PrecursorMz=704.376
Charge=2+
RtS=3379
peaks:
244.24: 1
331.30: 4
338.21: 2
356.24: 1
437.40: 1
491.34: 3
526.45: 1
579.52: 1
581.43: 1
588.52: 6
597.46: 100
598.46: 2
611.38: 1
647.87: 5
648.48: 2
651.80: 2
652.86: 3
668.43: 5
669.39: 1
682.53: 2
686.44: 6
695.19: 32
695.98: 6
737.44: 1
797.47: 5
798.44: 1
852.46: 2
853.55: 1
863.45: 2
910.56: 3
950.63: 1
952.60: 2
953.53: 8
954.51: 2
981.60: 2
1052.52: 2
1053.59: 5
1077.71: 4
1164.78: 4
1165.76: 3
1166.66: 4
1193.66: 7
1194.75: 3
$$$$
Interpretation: ITPDALESHISPK
Match probability: 99%
Modified residues: none
Molecular formula: C62H102N16O21
Intensity explained: 77%
Bond coverage: 9 of 12
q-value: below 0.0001
Ion assignments:
y2	244.24
y3	331.30
y5	581.43
y6	668.43
y7	797.47
y8	910.56
y9	981.60
y9²⁺	491.34
y11	1193.66
y11²⁺	597.46
y12²⁺	647.87
b6	611.38
b10	1077.71
b11	1164.78
y11-H2O²⁺	588.52
precursor-H2O²⁺	695.19
y6 isotope	669.39
y7 isotope	798.44
b11 isotope	1165.76
y11 isotope	1194.75

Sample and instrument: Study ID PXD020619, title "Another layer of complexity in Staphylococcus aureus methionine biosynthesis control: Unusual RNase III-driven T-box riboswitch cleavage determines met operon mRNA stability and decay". Species: Staphylococcus aureus subsp. aureus str. Newman. Experimental condition: strain: Newman; material: cells; medium: chemically defined medium without methionine; treatment: methionine addition after methionine deprivation; dose: 10 mM methionine; time: 240 min after methionine addition; method: Orbitrap Elite, label-free. The protease used was trypsin. Fragmentation method: CID. Fragment tolerance: 0.5 m/z.